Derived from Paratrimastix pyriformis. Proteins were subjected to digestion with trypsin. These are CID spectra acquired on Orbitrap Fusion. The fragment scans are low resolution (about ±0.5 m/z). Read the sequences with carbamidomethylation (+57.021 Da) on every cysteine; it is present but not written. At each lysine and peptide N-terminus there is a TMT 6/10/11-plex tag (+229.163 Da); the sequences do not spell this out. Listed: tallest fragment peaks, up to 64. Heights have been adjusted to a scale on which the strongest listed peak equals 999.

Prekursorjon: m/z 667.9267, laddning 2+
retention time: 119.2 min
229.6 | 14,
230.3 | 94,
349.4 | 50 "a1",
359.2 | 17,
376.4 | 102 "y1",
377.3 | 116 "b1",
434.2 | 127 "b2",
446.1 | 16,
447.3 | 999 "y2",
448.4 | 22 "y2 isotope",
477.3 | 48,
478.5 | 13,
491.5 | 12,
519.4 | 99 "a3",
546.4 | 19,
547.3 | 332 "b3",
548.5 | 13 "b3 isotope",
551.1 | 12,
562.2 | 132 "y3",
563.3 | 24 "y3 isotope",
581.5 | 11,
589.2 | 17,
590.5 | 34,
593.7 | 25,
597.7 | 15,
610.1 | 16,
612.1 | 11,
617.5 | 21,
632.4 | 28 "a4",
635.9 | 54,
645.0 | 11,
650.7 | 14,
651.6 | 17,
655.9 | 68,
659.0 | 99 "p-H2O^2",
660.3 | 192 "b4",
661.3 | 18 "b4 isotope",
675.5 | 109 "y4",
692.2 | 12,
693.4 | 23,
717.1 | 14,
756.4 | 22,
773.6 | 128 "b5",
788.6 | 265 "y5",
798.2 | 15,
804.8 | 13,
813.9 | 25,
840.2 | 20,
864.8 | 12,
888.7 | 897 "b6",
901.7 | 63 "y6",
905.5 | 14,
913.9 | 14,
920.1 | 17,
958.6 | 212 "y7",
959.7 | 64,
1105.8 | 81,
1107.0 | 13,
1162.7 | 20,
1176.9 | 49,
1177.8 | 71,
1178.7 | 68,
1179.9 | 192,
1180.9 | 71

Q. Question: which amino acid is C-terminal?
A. Lysine [K].

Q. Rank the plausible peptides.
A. FGIIIDAK
Posterior probability: 99%
Alternatives: none found

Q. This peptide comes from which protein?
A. Dynein heavy chain 17 (PAPYR_7802, A0ABQ8UEL3), residues 1247 to 1254.

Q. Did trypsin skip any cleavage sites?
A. There are none.

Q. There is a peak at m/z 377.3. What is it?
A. The peak at m/z 377.3 is b1: the first residue (F), charge 1+.